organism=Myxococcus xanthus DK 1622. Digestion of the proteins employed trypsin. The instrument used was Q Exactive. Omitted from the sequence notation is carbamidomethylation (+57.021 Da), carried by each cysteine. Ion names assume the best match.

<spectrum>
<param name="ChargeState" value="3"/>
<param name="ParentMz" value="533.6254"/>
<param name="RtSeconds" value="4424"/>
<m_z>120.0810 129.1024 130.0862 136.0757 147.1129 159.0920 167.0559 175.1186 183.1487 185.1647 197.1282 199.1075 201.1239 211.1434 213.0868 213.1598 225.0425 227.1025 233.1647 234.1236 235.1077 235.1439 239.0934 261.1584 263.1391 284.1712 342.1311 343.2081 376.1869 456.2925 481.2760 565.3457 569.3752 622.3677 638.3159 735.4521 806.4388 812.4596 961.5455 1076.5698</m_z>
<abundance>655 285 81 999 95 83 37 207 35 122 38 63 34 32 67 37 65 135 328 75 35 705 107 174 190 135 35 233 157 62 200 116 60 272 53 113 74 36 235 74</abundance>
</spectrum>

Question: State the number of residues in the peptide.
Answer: It has 14 residues.

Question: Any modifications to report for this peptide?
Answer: No, there is none to report.

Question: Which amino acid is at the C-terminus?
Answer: K = lysine.

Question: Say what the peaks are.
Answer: imm Y (136.0757), a2 (235.1439), imm F (120.0810), internal FL-CO (233.1647), y1-H2O (129.1024), y6 (622.3677), y9 (961.5455), y9^2+ (481.2760), b2 (263.1391), internal FL (261.1584), internal FLD (376.1869), internal PE (227.1025), y2 (284.1712), y5 (565.3457), y7 (735.4521), y1 (147.1129), y1-NH3 (130.0862), y10 (1076.5698), internal DP (213.0868), internal PE-CO (199.1075), b5 (638.3159), internal DPE (342.1311)

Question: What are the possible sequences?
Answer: YVFLDPELGPALHK
Probability correct: 99%

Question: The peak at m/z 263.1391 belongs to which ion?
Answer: The ion b2 accounts for m/z 263.1391: the first 2 residues (YV), charge 1+.